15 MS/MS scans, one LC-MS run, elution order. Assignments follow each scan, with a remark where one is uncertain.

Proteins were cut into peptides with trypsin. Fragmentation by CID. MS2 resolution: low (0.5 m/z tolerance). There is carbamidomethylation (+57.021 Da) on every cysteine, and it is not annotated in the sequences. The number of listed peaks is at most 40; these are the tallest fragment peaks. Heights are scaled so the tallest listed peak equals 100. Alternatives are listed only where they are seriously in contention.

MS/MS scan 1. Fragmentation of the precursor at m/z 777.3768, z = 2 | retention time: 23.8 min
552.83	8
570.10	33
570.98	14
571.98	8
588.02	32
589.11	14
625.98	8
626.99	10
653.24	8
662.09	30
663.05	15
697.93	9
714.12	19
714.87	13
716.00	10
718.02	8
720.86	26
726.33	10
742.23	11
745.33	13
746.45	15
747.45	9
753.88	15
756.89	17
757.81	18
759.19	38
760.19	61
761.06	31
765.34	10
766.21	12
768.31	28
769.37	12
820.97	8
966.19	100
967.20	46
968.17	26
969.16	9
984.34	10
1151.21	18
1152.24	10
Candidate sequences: {"TEATGQPATATTGGYK": "90%"}
Bond coverage: 4 of 15 | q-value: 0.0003
Fragment matches: 570.10 (b6-H2O) | 588.02 (b6) | 589.11 (b6 13C) | 625.98 (y6) | 662.09 (y14 2+) | 768.31 (prec-H2O 2+) | 966.19 (y10) | 967.20 (y10 13C) | 1151.21 (y12) | 1152.24 (y12 13C)

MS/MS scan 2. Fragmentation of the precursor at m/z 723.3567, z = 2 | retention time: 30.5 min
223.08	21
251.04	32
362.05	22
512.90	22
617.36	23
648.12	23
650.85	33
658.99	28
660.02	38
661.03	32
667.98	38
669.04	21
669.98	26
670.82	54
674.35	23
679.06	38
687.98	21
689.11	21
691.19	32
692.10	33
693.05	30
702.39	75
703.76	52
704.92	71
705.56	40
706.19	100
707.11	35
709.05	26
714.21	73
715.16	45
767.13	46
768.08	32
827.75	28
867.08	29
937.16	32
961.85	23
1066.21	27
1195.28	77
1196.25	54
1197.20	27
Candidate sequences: {"HIEEGIVSSSTMR": "90%"}
Bond coverage: 5 of 12 | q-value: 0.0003
Fragment matches: 223.08 (a2) | 251.04 (b2) | 362.05 (b3-H2O) | 667.98 (y6) | 669.04 (y6 13C) | 679.06 (b6) | 714.21 (prec-H2O 2+) | 767.13 (y7) | 937.16 (y9) | 1066.21 (y10) | 1195.28 (y11) | 1196.25 (y11 13C)

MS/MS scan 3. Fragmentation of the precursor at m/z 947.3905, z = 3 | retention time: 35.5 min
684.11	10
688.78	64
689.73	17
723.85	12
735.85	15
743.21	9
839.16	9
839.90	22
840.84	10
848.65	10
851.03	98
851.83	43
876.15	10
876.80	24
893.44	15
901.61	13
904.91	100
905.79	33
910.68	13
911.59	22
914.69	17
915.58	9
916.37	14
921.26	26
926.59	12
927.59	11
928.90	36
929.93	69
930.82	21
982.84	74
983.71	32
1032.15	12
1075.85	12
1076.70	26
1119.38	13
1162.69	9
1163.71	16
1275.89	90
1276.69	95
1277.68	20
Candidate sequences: {"ECPESSSVGVGGGGGGCYNCGQPGHFAR": "90%"}
Bond coverage: 7 of 27 | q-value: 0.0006
Fragment matches: 688.78 (y21 3+) | 851.03 (y26 3+) | 876.80 (y17 2+) | 904.91 (y18 2+) | 982.84 (y20 2+) | 1075.85 (y22 2+) | 1119.38 (y23 2+) | 1275.89 (y26 2+)

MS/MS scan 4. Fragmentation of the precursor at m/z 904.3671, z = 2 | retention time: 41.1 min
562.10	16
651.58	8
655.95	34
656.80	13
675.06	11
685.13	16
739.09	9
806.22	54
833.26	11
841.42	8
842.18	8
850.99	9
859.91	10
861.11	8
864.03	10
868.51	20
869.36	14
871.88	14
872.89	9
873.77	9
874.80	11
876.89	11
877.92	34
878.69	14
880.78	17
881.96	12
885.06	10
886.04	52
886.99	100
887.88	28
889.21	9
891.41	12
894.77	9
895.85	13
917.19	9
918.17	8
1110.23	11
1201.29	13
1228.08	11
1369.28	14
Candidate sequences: {"EGDDEDNDENLGWATK": "60%"}
Fragment matches: 562.10 (y5)

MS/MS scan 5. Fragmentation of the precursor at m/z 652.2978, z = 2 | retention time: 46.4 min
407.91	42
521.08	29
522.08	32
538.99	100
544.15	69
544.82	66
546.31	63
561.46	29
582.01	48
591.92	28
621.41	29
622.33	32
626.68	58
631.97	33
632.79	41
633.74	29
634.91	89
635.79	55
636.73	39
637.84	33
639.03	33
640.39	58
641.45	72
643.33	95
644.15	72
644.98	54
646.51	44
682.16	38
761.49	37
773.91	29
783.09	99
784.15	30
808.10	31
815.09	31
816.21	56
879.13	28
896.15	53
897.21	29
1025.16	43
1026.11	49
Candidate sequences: {"MFEITYENEK": "90%"}
Bond coverage: 4 of 9 | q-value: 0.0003
Fragment matches: 407.91 (b3) | 521.08 (b4) | 643.33 (prec-H2O 2+) | 682.16 (y5) | 783.09 (y6) | 784.15 (y6 13C) | 879.13 (y7-NH3) | 896.15 (y7) | 897.21 (y7 13C) | 1025.16 (y8)

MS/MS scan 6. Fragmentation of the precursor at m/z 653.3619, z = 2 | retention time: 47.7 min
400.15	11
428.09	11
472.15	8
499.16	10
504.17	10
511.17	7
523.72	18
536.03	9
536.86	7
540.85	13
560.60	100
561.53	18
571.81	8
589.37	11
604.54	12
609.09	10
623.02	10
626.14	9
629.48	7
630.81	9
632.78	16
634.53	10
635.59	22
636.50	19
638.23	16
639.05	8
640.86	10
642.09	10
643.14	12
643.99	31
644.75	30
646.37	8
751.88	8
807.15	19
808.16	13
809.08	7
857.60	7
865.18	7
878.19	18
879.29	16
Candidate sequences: {"ISNIAYNIVNGK": "90%"}
Bond coverage: 2 of 11 | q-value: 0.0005
Fragment matches: 428.09 (b4) | 499.16 (b5) | 807.15 (y7) | 878.19 (y8)

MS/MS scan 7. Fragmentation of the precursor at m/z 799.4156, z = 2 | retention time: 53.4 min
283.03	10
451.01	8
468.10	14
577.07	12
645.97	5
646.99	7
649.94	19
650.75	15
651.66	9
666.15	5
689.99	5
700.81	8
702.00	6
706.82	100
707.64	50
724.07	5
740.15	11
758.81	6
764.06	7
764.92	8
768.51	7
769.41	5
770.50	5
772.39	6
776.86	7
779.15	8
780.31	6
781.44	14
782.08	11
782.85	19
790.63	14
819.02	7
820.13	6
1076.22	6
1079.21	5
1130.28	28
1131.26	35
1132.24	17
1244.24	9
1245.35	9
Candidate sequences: {"ANPANPTIELGPEFK": "99%"}
Bond coverage: 8 of 14 | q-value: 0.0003
Fragment matches: 283.03 (b3) | 451.01 (b5-NH3) | 468.10 (b5) | 577.07 (y5) | 666.15 (b7) | 689.99 (y6) | 706.82 (y13 2+) | 779.15 (b8) | 819.02 (y7) | 1130.28 (y10) | 1244.24 (y11)

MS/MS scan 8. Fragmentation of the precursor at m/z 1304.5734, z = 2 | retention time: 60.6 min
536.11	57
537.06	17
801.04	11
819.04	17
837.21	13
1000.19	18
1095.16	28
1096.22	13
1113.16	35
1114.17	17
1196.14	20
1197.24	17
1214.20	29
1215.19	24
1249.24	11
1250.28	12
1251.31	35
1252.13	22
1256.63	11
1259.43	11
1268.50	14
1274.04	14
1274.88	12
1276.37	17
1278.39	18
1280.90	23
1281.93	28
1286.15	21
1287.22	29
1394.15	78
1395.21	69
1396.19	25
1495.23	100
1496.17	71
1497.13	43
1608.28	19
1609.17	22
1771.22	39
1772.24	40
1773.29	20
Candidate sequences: {"DYIDSGSVYITPDSGGECGVPYEK": "90%"}
Bond coverage: 5 of 23 | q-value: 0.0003
Fragment matches: 536.11 (y4) | 537.06 (y4 13C) | 819.04 (b8-H2O) | 837.21 (b8) | 1000.19 (b9) | 1095.16 (y10 or b10-H2O) | 1113.16 (b10) | 1114.17 (b10 13C) | 1196.14 (b11-H2O) | 1197.24 (b11-H2O 13C) | 1214.20 (b11) | 1215.19 (b11 13C) | 1394.15 (y13) | 1395.21 (y13 13C) | 1495.23 (y14) | 1496.17 (y14 13C) | 1608.28 (y15)

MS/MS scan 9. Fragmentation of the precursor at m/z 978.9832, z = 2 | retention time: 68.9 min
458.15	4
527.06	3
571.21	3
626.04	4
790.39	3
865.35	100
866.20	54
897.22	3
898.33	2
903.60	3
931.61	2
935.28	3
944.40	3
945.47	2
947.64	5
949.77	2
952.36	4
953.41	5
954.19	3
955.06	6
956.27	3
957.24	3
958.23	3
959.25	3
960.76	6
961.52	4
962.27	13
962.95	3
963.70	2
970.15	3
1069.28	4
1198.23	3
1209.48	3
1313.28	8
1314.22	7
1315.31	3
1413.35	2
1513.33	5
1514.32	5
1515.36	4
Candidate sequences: {"TGDAVTVDEDGYYIILGR": "90%"}
Bond coverage: 7 of 17 | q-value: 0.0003
Fragment matches: 458.15 (y4) | 527.06 (b6-H2O) | 571.21 (y5) | 626.04 (b7-H2O) | 897.22 (y7) | 1069.28 (y9) | 1198.23 (y10) | 1313.28 (y11) | 1314.22 (y11 13C) | 1513.33 (y13) | 1514.32 (y13 13C)

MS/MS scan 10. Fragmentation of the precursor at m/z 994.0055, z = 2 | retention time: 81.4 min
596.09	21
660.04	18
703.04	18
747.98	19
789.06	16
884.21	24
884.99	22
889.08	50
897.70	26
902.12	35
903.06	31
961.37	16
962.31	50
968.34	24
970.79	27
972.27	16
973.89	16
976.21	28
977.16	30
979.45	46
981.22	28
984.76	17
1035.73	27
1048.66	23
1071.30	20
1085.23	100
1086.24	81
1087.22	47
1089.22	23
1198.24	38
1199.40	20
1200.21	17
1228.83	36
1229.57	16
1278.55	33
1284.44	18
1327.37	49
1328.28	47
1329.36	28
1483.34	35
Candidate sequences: {"LM[Oxidation]GADGVELPVWWGIAEK": "90%"}
Bond coverage: 6 of 17 | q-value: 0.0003
Fragment matches: 660.04 (b7) | 703.04 (y6) | 789.06 (b8) | 884.21 (b9-H2O) | 889.08 (y7) | 902.12 (b9) | 981.22 (b10-H2O) | 984.76 (prec-H2O 2+) | 1085.23 (y9) | 1086.24 (y9 13C) | 1198.24 (y10) | 1199.40 (y10 13C) | 1284.44 (b12) | 1327.37 (y11) | 1328.28 (y11 13C) | 1483.34 (y13)

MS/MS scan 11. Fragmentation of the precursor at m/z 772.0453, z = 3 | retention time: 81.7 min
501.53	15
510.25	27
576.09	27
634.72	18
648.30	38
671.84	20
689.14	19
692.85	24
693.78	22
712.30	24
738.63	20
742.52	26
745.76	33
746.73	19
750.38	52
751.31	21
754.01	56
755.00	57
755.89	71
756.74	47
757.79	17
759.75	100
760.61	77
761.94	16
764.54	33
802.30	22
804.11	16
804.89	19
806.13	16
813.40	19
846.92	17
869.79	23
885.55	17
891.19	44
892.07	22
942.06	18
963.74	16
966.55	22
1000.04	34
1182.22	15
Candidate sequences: {"ELFGTYLDQDLQSDLNSSLR": "90%"}
Bond coverage: 7 of 19 | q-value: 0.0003
Fragment matches: 510.25 (y9 2+) | 576.09 (y5) | 648.30 (b11 2+) | 712.30 (b12 2+) | 745.76 (y13 2+) | 755.89 (b13 2+) | 802.30 (y14 2+) | 813.40 (b14 2+) | 869.79 (b15 2+) | 891.19 (y8) | 892.07 (y8 13C)

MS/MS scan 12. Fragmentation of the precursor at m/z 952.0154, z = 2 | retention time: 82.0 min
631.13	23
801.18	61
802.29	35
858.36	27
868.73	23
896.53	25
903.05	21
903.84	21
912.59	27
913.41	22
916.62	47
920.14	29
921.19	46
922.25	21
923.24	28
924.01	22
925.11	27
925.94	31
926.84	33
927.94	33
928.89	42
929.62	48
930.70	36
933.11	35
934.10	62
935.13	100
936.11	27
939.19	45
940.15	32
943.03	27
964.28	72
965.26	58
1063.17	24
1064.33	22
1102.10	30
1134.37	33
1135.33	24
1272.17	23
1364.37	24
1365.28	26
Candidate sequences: {"APELQTEAVYGLTEILR": "90%"}
Bond coverage: 5 of 16 | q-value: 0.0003
Fragment matches: 631.13 (y5) | 801.18 (y7) | 802.29 (y7 13C) | 921.19 (b9-H2O) | 939.19 (b9) | 940.15 (b9 13C) | 943.03 (prec-H2O 2+) | 964.28 (y8) | 1134.37 (y10) | 1135.33 (y10 13C) | 1364.37 (y12)

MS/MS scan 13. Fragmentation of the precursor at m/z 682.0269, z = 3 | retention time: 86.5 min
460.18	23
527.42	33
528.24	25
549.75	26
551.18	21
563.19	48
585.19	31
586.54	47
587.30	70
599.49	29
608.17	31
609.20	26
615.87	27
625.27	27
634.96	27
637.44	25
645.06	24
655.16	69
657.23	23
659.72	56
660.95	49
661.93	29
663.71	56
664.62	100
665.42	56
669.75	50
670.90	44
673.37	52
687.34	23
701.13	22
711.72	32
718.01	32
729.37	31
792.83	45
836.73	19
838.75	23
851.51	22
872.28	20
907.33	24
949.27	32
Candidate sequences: {"DDIDQMPATNASVLISILK": "90%"}
Bond coverage: 7 of 18 | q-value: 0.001
Fragment matches: 460.18 (y4) | 551.18 (b10 2+) | 615.87 (y12 2+) | 663.71 (y13 2+) | 729.37 (y14 2+) | 792.83 (b15 2+) | 836.73 (b16 2+) | 907.33 (y17 2+)

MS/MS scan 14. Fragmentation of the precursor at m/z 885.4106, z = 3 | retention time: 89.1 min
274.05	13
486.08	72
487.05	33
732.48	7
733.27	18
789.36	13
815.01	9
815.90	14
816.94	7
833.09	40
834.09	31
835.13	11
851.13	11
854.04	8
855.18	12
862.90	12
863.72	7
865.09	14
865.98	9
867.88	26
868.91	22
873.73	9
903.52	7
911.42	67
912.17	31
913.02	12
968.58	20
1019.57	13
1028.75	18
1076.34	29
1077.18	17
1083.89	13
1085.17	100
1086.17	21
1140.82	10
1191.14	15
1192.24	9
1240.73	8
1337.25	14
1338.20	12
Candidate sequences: {"YYETYLPFLFEACNDEIPDVR": "90%"}
Bond coverage: 9 of 20 | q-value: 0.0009
Fragment matches: 274.05 (y2) | 486.08 (y4) | 732.48 (y12 2+) | 789.36 (y13 2+) | 815.01 (b6-H2O) | 833.09 (b6) | 862.90 (y14 2+) | 911.42 (y15 2+) | 912.17 (b7-H2O) | 913.02 (b7-H2O 13C) | 1028.75 (b16 2+) | 1085.17 (b17 2+) | 1191.14 (b19 2+) | 1240.73 (b20 2+) | 1337.25 (b10) | 1338.20 (b10 13C)

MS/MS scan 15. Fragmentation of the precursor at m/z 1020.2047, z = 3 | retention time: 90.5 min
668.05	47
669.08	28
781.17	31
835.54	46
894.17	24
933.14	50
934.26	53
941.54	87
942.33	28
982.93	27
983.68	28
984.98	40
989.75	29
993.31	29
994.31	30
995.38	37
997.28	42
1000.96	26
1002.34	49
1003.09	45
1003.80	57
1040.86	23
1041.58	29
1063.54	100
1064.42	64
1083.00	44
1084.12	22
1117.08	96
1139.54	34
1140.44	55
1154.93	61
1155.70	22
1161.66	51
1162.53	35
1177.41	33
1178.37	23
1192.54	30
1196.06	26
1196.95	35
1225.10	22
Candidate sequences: {"ILSRPGIPVPFPDPAEDYTVLIGDWYK": "90%"}
Bond coverage: 10 of 26 | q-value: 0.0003
Fragment matches: 668.05 (y5) | 781.17 (y6) | 835.54 (y14 2+) | 894.17 (y7) | 941.54 (y16 2+) | 982.93 (b18 2+) | 993.31 (y8) | 1063.54 (y18 2+) | 1083.00 (b20 2+) | 1139.54 (b21 2+) | 1161.66 (y20 2+) | 1177.41 (b11) | 1178.37 (b11 13C) | 1196.06 (b22 2+) | 1225.10 (b23 2+)